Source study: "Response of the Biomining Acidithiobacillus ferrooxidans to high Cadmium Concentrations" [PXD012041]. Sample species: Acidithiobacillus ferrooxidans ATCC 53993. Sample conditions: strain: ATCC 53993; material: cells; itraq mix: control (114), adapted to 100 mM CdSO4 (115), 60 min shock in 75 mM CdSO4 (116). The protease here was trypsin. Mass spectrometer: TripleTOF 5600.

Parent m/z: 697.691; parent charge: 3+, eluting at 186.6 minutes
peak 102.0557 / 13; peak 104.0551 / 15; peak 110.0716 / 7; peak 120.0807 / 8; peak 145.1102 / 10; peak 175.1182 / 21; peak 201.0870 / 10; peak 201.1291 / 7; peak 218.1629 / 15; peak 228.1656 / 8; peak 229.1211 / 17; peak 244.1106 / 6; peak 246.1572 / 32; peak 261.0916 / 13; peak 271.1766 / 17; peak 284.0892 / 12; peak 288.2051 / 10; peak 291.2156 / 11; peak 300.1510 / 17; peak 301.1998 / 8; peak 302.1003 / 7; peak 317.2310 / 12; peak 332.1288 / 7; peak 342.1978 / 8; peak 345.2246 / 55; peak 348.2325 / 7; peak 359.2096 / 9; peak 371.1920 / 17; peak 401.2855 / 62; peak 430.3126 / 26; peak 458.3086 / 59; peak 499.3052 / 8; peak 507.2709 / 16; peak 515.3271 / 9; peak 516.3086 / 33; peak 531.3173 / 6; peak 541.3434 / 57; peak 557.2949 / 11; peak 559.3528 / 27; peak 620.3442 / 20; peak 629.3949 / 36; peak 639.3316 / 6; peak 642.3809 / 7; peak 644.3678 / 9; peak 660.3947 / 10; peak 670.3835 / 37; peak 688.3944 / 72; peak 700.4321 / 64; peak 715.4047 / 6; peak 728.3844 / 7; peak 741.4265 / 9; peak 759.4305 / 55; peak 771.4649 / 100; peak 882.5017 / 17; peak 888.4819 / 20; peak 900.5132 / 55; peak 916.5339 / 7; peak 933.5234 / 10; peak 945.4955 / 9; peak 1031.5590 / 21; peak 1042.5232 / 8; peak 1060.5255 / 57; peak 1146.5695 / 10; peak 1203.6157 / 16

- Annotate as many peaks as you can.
  y1 +R = 175.1182, y2 +L = 288.2051, y3 +L = 401.2855, y4 +D = 516.3086, y5 +I = 629.3949, y6 +A = 700.4321, y7 +A = 771.4649, y8 +E = 900.5132, y9 +M = 1031.5590, y10 +D = 1146.5695, y11 +G = 1203.6157, b1 +(+144.10)-T = 246.1572, b2 +V = 345.2246, b3 +L = 458.3086, b4 +T = 559.3528, b5 +E = 688.3944, b6 +A = 759.4305, b7 +E = 888.4819, b8 +G = 945.4955, b9 +D = 1060.5255, y2-NH3 = 271.1766, y8-H2O = 882.5017, y9-H2O^2 = 507.2709, b4-H2O = 541.3434, b5-H2O = 670.3835, b6-H2O = 741.4265, b9-H2O = 1042.5232, a1 = 218.1629, a2 = 317.2310, a3 = 430.3126, int. EA = 201.0870, int. ME = 261.0916, int. MEA = 332.1288, int. AAID = 371.1920, imm E = 102.0557, imm M = 104.0551, whole tag = 145.1102

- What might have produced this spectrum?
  {"(+144.10)-TVLTEAEGDMEAAIDLLR": "almost certain, 99%"}

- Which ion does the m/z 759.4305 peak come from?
  m/z 759.4305 is assigned as b6, that is, the first 6 residues (TVLTEA), charge 1+.

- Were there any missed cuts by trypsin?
  None.